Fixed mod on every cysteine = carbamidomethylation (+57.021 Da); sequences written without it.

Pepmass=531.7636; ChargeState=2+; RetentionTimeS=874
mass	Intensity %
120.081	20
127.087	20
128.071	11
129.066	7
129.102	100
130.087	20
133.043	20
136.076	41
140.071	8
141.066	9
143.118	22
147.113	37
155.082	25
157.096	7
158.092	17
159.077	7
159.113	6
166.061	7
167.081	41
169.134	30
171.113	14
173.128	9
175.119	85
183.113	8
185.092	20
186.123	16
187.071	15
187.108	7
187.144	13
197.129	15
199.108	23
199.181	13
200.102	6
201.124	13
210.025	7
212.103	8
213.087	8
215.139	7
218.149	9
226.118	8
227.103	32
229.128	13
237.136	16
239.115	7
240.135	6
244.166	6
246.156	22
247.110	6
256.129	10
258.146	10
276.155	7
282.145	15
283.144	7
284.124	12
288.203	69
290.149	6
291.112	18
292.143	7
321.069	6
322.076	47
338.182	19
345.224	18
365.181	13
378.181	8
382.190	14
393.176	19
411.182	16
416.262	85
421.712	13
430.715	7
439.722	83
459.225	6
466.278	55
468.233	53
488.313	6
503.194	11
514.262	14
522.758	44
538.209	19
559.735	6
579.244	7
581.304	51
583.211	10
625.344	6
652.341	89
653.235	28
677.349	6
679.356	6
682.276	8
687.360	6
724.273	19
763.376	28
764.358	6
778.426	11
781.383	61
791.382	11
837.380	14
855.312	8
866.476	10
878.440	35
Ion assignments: 127.087 = internal GP-CO, 128.071 = b1, 136.076 = imm(Y), 155.082 = internal GP, 157.096 = a2, 158.092 = y1-NH3, 159.077 = internal AD-CO, 167.081 = b2-H2O, 175.119 = y1, 185.092 = b2, 187.071 = internal AD, 199.108 = internal PE-CO, 227.103 = internal PE, 282.145 = b3, 284.124 = internal GPE, 338.182 = y2, 382.190 = y6-H2O^2, 393.176 = b4-H2O, 411.182 = b4, 430.715 = y7-H2O^2, 439.722 = y7^2, 459.225 = y8-H2O^2, 466.278 = y3, 468.233 = y8^2, 522.758 = parent-H2O^2, 579.244 = b6-H2O, 581.304 = y4, 652.341 = y5, 763.376 = y6-H2O, 764.358 = y6-NH3, 781.383 = y6, 878.440 = y7
Match: [Formyl]-VGPEADKYR
Posterior probability: 90%
Modified residues: formylation on the N-terminus
Formula: C46H71N13O16
Calculated monoisotopic mass: 1061.5142 Da
Precursor error: -1.4 ppm
Share of listed intensity explained: 48%
Cleavages seen: 8 of 8
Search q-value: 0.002
From protein: Fibrinogen gamma chain (FGG, P02679)
Protein positions: 293-301
Residues the ladder does not order: none

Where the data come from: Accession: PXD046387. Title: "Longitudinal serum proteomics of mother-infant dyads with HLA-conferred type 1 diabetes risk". This one is from Homo sapiens. Serum proteomes were profiled longitudinally in mother-infant dyads with HLA-conferred type 1 diabetes susceptibility, where infants were weaned to extensively hydrolyzed or regular infant formula. Maternal samples were taken in pregnancy, at delivery and postpartum, and infant samples from cord blood onward, to study feeding effects, dyad correlations and perinatal and age-related changes. Experimental condition: material: cord blood serum; clinical group: HLA-conferred type 1 diabetes risk; time: birth. The enzyme used for digestion was trypsin. The instrument was Q Exactive HF, and the fragmentation method was HCD.